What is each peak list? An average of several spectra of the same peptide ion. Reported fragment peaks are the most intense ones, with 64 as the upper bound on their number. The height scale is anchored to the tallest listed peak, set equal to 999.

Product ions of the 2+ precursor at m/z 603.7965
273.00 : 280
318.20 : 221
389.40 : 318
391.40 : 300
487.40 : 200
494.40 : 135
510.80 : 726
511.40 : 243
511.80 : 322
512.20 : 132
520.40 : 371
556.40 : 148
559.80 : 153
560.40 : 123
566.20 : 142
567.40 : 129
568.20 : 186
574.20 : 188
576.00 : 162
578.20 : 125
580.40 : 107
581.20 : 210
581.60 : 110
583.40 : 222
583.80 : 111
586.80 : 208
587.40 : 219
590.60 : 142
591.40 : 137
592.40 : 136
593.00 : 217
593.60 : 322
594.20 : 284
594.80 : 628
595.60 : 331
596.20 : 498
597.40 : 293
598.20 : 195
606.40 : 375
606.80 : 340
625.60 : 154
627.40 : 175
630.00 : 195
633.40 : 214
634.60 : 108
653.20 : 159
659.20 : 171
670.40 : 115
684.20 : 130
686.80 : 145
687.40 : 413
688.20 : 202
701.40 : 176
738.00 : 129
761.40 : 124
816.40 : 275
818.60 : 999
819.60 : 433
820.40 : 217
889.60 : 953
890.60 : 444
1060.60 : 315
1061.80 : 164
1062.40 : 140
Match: DAMAGQLEMLK
Match probability: 99%
Could also be: n/a
PTMs: none
Calculated monoisotopic mass: 1205.5784 Da
Bond coverage: 8 of 10
Fragment ions:
273.00 : 280 = n/a
318.20 : 221 = b3
389.40 : 318 = b4
391.40 : 300 = y3
487.40 : 200 = n/a
494.40 : 135 = n/a
510.80 : 726 = y9 2+
511.40 : 243 = n/a
511.80 : 322 = n/a
512.20 : 132 = n/a
520.40 : 371 = y4
556.40 : 148 = b6-H2O
559.80 : 153 = n/a
560.40 : 123 = n/a
566.20 : 142 = n/a
567.40 : 129 = n/a
568.20 : 186 = n/a
574.20 : 188 = n/a
576.00 : 162 = n/a
578.20 : 125 = n/a
580.40 : 107 = n/a
581.20 : 210 = n/a
581.60 : 110 = n/a
583.40 : 222 = n/a
583.80 : 111 = n/a
586.80 : 208 = n/a
587.40 : 219 = n/a
590.60 : 142 = n/a
591.40 : 137 = n/a
592.40 : 136 = n/a
593.00 : 217 = n/a
593.60 : 322 = n/a
594.20 : 284 = n/a
594.80 : 628 = p-H2O 2+
595.60 : 331 = n/a
596.20 : 498 = n/a
597.40 : 293 = n/a
598.20 : 195 = n/a
606.40 : 375 = n/a
606.80 : 340 = n/a
625.60 : 154 = n/a
627.40 : 175 = n/a
630.00 : 195 = n/a
633.40 : 214 = y5
634.60 : 108 = y5 isotope
653.20 : 159 = n/a
659.20 : 171 = n/a
670.40 : 115 = b7-NH3
684.20 : 130 = n/a
686.80 : 145 = n/a
687.40 : 413 = b7
688.20 : 202 = n/a
701.40 : 176 = n/a
738.00 : 129 = n/a
761.40 : 124 = y6
816.40 : 275 = b8
818.60 : 999 = y7
819.60 : 433 = y7 isotope
820.40 : 217 = n/a
889.60 : 953 = y8
890.60 : 444 = y8 isotope
1060.60 : 315 = b10
1061.80 : 164 = n/a
1062.40 : 140 = n/a

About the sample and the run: The biological material was derived from Danio rerio. MS2 fragmentation method: CID. Fragment tolerance: 0.5 m/z.